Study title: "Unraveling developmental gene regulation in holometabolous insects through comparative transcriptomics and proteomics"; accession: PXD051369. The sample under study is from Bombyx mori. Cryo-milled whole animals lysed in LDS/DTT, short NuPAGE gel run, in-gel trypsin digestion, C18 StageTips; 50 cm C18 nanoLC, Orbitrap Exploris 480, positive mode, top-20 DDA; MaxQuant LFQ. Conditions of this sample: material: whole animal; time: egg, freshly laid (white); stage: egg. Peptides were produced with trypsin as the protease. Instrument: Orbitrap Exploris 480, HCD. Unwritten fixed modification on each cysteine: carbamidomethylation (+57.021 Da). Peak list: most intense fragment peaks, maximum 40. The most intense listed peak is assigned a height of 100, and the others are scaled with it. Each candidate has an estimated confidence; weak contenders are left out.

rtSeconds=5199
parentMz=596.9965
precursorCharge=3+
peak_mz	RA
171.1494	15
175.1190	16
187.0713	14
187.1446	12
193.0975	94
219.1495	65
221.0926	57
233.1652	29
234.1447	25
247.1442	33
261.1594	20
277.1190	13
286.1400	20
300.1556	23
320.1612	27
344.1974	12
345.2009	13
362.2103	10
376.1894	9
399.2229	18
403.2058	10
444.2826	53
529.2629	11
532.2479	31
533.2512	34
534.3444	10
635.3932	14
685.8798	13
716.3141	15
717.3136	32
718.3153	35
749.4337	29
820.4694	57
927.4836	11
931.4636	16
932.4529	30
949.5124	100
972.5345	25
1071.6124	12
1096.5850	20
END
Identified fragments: 234.1447 = y2 | 444.2826 = y4 | 972.5345 = y9 | 1071.6124 = y10 | 685.8798 = y13^2 | 221.0926 = b2 | 320.1612 = b3 | 193.0975 = a2 | 286.1400 = internal VGE | 300.1556 = internal GEL | 362.2103 = internal YVV | 399.2229 = internal VGEL
Ranked matches:
#1 GYVVGELVDADKVPISK, 0.90
Mods: none
Chemical formula: C81H133N19O26
Mass error: +0.4 ppm
From protein: Cytochrome b5 (100127129, Q2F5S4)
Precursor neutral mass: 1787.968 Da